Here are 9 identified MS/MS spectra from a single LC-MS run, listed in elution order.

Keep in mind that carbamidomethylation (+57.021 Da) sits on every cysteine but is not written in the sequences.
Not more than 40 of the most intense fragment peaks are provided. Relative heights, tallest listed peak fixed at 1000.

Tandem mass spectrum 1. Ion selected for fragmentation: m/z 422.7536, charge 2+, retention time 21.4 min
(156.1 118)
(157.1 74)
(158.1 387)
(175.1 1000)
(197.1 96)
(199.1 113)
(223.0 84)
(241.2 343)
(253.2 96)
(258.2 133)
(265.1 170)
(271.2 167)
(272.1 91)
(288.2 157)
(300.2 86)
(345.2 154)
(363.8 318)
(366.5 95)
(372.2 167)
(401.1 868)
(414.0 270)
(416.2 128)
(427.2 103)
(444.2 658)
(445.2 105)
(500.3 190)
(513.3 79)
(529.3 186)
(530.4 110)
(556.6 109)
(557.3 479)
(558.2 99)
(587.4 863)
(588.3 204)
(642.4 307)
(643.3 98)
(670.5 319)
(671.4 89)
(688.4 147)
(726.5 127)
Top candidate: TRGEILR
Probability: 0.99
Other candidates: none found
Source protein: Succinate semialdehyde dehydrogenase (MSMEI_5386, I7G7Z8)
Precursor neutral mass: 843.493 Da
What each peak is:
  175.1 y1 +R
  288.2 y2 +L
  530.4 y4 +EI
  587.4 y5 +G
  372.2 y6^2 +R
  258.2 b2 +TR
  444.2 b4 +GE
  557.3 b5 +I
  670.5 b6 +L
  271.2 y2-NH3
  513.3 y4-NH3
  241.2 b2-NH3
  427.2 b4-NH3
  416.2 a4
  529.3 a5
  414.0 prec-H2O^2
  445.2 b4+i
  558.2 b5+i
  588.3 y5+i
  671.4 b6+i

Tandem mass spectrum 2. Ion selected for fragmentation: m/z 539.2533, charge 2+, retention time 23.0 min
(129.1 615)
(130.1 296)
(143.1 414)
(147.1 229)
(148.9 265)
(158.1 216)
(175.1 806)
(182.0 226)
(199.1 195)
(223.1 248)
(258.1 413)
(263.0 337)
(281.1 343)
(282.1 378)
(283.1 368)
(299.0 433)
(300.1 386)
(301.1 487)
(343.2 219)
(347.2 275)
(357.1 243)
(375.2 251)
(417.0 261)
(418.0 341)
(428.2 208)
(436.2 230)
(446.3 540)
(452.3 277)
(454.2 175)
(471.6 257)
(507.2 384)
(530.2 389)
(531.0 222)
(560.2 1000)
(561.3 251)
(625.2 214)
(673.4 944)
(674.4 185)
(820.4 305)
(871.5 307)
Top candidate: AADM[Oxidation]LNAAER
Probability: 0.99
Other candidates: none found
Source protein: Pyruvate dehydrogenase [ubiquinone] (poxB, A0QZB5)
Precursor neutral mass: 1076.492 Da
What each peak is:
  175.1 y1 +R
  375.2 y3 +AE
  446.3 y4 +A
  560.2 y5 +N
  673.4 y6 +L
  820.4 y7 +M[Oxidation]
  143.1 b2 +AA
  258.1 b3 +D
  158.1 y1-NH3
  428.2 y4-H2O
  530.2 prec-H2O^2
  561.3 y5+i
  674.4 y6+i

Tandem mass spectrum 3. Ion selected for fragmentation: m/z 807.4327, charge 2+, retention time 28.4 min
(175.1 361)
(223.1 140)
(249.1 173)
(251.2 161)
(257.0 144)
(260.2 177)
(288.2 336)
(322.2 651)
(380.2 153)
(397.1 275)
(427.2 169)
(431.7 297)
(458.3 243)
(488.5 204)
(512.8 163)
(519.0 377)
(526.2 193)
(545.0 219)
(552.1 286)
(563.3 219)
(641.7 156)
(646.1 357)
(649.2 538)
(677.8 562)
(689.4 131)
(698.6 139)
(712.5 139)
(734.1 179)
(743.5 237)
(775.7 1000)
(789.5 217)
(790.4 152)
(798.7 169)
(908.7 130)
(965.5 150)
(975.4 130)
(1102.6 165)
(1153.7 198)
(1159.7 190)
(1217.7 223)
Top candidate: GIM[Oxidation]HGHGGVLIEHLK
Probability: 0.99
Other candidates: none found
Source protein: Acetoacetyl-CoA synthase (MSMEG_6024, A0R511)
Precursor neutral mass: 1612.851 Da
What each peak is:
  260.2 y2 +LK
  397.1 y3 +H
  526.2 y4 +E
  908.7 y8
  965.5 y9 +G
  1102.6 y10 +H
  552.1 y10^2
  1159.7 y11 +G
  649.2 b6
  431.7 b9^2 +GGV
  975.4 b10 +L
  545.0 b11^2 +I
  1217.7 b12 +E
  677.8 b13^2 +H
  380.2 y3-NH3
  427.2 a4
  798.7 prec-H2O^2

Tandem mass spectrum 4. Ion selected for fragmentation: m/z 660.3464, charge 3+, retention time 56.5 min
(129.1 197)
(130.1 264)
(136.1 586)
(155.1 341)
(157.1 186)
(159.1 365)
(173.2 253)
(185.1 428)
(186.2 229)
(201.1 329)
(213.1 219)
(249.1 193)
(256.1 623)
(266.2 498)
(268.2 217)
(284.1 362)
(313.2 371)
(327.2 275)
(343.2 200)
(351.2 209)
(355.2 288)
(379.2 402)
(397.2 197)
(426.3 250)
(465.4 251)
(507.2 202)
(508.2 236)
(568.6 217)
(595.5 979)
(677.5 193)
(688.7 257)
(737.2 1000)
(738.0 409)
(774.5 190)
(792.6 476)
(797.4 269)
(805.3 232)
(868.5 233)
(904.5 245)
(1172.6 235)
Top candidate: AAVHQPWPGLIEAYRDR
Probability: 0.90
Other candidates: none found
Source protein: Threonine synthase (thrC, A0R220)
Precursor neutral mass: 1978.017 Da
What each peak is:
  595.5 y10^2
  688.7 y11^2 +W
  737.2 y12^2 +P
  379.2 b4
  507.2 b5 +Q
  157.1 y1-H2O
  904.5 y7-H2O
  1172.6 y10-NH3
  351.2 a4
  136.1 Imm-Y
  159.1 Imm-W

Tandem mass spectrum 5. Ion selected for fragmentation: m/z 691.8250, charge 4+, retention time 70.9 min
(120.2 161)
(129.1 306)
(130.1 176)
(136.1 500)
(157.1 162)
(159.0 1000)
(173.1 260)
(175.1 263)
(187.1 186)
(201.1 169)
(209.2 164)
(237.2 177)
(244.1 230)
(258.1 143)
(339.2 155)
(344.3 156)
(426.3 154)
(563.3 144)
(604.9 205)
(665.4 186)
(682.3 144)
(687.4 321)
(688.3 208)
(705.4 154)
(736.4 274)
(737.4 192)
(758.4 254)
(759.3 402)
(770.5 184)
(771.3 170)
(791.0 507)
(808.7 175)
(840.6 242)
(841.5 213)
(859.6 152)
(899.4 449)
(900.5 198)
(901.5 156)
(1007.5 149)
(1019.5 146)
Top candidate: HVEAIDAYWVTAAEHGM[Oxidation]NASTFTAR
Probability: 0.90
Other candidates: none found
Source protein: citrate synthase (unknown stereospecificity) (MSMEG_5676, A0R421)
Precursor neutral mass: 2763.271 Da
What each peak is:
  175.1 y1 +R
  682.3 y6
  604.9 y11^2
  791.0 y15^2
  237.2 b2 +HV
  665.4 b6
  736.4 b7 +A
  899.4 b8 +Y
  157.1 y1-H2O
  209.2 a2
  840.6 y16^2 or b23^3
  687.4 prec-H2O^4
  120.2 Imm-F
  136.1 Imm-Y
  159.0 Imm-W
  900.5 b8+i

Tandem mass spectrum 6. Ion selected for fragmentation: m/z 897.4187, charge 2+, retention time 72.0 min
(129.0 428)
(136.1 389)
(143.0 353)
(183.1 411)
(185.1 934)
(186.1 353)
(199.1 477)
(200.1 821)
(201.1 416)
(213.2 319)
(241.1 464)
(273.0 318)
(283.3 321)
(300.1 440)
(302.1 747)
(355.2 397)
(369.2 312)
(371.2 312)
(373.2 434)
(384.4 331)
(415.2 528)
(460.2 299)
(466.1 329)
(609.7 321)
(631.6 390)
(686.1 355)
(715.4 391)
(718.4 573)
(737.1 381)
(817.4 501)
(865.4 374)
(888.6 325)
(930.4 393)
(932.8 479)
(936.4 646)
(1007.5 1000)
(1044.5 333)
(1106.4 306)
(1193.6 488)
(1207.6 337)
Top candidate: DGEIDASVAAQAAEQYR
Probability: 0.99
Other candidates: none found
Source protein: Pyruvate dehydrogenase E1 component (aceE, A0R0B0)
Precursor neutral mass: 1792.823 Da
What each peak is:
  466.1 y3 +QYR
  865.4 y7
  936.4 y8 +A
  1007.5 y9 +A
  1106.4 y10 +V
  1193.6 y11 +S
  302.1 b3 +DGE
  415.2 b4 +I
  460.2 y8-H2O^2 or y8-NH3^2
  888.6 prec-H2O^2
  136.1 Imm-Y

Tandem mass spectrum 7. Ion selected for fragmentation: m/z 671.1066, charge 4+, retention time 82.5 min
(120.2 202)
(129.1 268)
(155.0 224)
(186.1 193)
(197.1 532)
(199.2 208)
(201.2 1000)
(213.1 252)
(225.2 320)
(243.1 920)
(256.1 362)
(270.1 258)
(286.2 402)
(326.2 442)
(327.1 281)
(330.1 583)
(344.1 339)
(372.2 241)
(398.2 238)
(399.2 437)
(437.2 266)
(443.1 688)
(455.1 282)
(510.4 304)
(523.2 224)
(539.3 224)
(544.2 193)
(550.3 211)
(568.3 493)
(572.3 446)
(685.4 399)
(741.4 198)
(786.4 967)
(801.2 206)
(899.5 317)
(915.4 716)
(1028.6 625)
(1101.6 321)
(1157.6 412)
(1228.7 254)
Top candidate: ALAALVEGPDGSPGVFVSDGFGVVHRK
Probability: 0.90
Other candidates: none found
Source protein: Phosphoglycerate kinase (pgk, A0QWW3)
Precursor neutral mass: 2680.397 Da
What each peak is:
  899.5 y8
  1101.6 y10 +SD
  801.2 y15^2
  256.1 b3 +ALA
  741.4 b16^2
  129.1 y1-H2O
  270.1 y4^2 or b6^2
  539.3 y4 or b6
  120.2 Imm-F

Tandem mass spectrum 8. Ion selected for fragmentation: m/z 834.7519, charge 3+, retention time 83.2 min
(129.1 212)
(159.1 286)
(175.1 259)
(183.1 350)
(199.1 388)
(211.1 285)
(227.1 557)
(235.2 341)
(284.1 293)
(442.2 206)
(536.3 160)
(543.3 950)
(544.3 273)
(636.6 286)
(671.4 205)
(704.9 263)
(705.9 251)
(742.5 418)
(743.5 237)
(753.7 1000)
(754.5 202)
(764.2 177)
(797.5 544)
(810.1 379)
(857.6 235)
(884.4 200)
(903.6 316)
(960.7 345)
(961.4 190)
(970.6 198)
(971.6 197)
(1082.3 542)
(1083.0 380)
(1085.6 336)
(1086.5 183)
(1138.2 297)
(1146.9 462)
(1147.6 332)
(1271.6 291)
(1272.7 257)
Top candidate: LPEGWDADLPHWDLDAKPVATR
Probability: 0.99
Other candidates: none found
Source protein: Transketolase (tkt, A0QWY0)
Precursor neutral mass: 2501.234 Da
What each peak is:
  175.1 y1 +R
  543.3 y5
  671.4 y6 +K
  742.5 y7 +A
  857.6 y8 +D
  970.6 y9 +L
  1085.6 y10 +D
  1271.6 y11 +W
  636.6 y11^2
  704.9 y12^2 +H
  753.7 y13^2 +P
  810.1 y14^2 +L
  960.7 y17^2 +DAD
  1082.3 y19^2 +GW
  1146.9 y20^2 +E
  797.5 y21^3 +P
  211.1 b2 +LP
  199.1 b4^2 +EG
  884.4 b8
  183.1 a2
  159.1 Imm-W
  544.3 y5+i
  743.5 y7+i
  1086.5 y10+i
  1272.7 y11+i

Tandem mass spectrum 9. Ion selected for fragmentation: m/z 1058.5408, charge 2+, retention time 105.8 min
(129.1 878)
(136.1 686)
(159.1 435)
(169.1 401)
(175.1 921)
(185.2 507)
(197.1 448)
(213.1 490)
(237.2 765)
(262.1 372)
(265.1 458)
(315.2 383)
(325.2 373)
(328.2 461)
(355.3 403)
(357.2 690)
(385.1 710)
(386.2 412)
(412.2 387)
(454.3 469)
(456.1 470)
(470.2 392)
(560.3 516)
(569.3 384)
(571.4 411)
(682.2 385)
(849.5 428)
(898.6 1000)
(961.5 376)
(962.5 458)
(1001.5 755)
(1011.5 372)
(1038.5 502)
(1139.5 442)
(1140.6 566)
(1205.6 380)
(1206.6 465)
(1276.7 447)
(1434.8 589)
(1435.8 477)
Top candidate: LAGPDDLPVVTMAFESGAIGR
Probability: 0.90
Other candidates: none found
Source protein: Sensor histidine kinase PdtaS (pdtaS, A0QTP6)
Precursor neutral mass: 2115.067 Da
What each peak is:
  175.1 y1 +R
  560.3 y6
  1038.5 y10
  1139.5 y11 +T
  1434.8 y14 +PVV
  185.2 b2 +LA
  454.3 b5 +GPD
  569.3 b6 +D
  1435.8 y14+i

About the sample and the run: The sample under study is from Mycolicibacterium smegmatis. Recorded for this sample: material: whole cells; medium: Middlebrook 7H9; time: mid-exponential phase (OD600 0.8); genotype: nagA deletion mutant. The peptides come from proteins digested with trypsin. Instrument | Orbitrap Fusion. Expect fragment mass errors of up to 0.5 m/z.